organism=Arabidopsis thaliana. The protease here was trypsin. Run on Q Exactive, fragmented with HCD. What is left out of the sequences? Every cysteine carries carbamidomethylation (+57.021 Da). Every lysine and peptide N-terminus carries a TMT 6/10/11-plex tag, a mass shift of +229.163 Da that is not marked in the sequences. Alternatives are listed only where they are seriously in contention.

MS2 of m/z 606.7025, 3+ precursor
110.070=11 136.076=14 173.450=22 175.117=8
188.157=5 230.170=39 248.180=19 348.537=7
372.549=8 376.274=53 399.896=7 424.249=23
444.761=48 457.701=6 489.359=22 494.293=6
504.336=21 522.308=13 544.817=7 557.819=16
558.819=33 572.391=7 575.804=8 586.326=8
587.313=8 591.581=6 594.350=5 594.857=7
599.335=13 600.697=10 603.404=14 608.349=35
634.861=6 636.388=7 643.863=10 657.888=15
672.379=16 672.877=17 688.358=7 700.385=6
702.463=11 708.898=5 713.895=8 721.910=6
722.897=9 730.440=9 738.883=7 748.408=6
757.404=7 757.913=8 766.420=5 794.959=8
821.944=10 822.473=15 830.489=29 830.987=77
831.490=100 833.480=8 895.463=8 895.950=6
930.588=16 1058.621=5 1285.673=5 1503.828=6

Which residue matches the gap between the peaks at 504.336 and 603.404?
The interval measures 99.068 and matches valine (V), residue mass 99.068.

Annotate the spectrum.
whole tag at 230.170 | y1 at 376.274 | b4++ at 444.761 | b5++ at 494.293 | y2 at 504.336 | b6++ at 558.819 | parent-H2O+++ at 600.697 | y3 at 603.404 | b7++ at 608.349 | b8++ at 657.888 | y4 at 702.463 | b9++ at 721.910 | y9++ at 730.440 | y6 at 930.588

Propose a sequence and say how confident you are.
{"EGKDVEVVQK": "99%"}

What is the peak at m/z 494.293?
The peak at m/z 494.293 is b5++: the first 5 residues (EGKDV), charge 2+.